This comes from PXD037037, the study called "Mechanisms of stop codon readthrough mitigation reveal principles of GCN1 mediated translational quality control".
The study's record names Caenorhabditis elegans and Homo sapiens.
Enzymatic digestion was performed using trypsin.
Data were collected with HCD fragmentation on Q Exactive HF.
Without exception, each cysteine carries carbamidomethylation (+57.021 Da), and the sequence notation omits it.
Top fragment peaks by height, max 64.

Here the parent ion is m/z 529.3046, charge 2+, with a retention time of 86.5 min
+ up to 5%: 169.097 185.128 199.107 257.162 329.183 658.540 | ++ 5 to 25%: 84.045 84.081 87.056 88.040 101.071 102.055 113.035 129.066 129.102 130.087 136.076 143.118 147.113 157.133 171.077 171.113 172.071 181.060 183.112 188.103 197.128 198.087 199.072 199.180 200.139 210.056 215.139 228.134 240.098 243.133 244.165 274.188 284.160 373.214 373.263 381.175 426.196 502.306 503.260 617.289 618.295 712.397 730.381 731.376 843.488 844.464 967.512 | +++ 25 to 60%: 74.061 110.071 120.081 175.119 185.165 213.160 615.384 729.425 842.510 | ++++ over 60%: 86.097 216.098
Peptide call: TNLNLEVVR 99%
Theoretical neutral mass: 1056.5928 Da | Explained intensity: 50% | Backbone bonds with an ion: 5 of 8 | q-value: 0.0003 | Protein match: Mitochondrial import inner membrane translocase subunit Tim21 (CELE_F32A11.1, O62198) | Protein's organism: Caenorhabditis elegans | Observed mass: 1056.595 Da
Matched peaks:
a1	74.06
immonium E-H2O	84.05
immonium L/I	86.10
immonium N	87.06
immonium E	102.06
y1	175.12
a2	188.10
b2-H2O	198.09
b2-NH3	199.07
internal NL-CO	200.14
internal LE-CO	215.14
b2	216.10
internal NL	228.13
internal LE	243.13
y2-NH3	257.16
y2	274.19
b3	329.18
b4-NH3	426.20
y5	615.38
y6-NH3	712.40
y6	729.43
y7	842.51